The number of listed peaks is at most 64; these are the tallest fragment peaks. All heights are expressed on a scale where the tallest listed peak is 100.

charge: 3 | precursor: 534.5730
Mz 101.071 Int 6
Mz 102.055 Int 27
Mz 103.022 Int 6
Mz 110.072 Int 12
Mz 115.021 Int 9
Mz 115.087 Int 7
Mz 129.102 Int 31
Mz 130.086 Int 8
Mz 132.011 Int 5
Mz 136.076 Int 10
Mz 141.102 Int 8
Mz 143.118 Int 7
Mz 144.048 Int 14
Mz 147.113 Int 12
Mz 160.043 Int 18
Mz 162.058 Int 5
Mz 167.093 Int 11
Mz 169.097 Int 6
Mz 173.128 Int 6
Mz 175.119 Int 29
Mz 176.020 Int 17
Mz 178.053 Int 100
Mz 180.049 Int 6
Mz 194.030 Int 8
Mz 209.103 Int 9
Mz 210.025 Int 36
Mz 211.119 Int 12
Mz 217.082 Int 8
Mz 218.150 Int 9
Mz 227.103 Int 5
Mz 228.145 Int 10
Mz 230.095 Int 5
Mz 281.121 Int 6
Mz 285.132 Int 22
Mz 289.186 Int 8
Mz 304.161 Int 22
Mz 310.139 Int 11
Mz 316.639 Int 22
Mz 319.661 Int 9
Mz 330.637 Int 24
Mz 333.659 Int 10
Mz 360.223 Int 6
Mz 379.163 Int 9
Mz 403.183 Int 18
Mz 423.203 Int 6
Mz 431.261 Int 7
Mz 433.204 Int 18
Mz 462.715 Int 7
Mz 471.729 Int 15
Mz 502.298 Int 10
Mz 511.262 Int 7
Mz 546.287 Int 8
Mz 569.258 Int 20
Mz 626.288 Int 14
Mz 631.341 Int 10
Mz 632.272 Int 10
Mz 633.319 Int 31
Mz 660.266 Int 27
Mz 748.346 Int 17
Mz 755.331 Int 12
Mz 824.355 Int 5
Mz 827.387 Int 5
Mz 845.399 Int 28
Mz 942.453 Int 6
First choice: AHH[Carbamidomethyl]PC[Carbamidomethyl]PPDSIEER 0.65; alternatively [Carbamidomethyl]-AHHPC[Carbamidomethyl]PPDSIEER 0.20; alternatively AH[Carbamidomethyl]HPC[Carbamidomethyl]PPDSIEER 0.05
Positional isomers that this scan does not fully resolve.
Ion assignments (top candidate): y1 at 175.119, y2 at 304.161, y3 at 433.204, y4 at 546.287, y5 at 633.319, y6 at 748.346, y7 at 845.399, y7 2+ at 423.203, y8 at 942.453, y8 2+ at 471.729, b2 at 209.103, b3 at 403.183, b5 at 660.266, b5 2+ at 330.637, b6 2+ at 379.163, y7-H2O at 827.387, a5 at 632.272, int(PPD) at 310.139, Imm-E at 102.055, Imm-H at 110.072

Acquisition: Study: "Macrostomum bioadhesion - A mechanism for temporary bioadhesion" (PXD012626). Organism: Macrostomum lignano. Cleavage enzyme: trypsin. The measurements used Q Exactive as the mass spectrometer and HCD for fragmentation.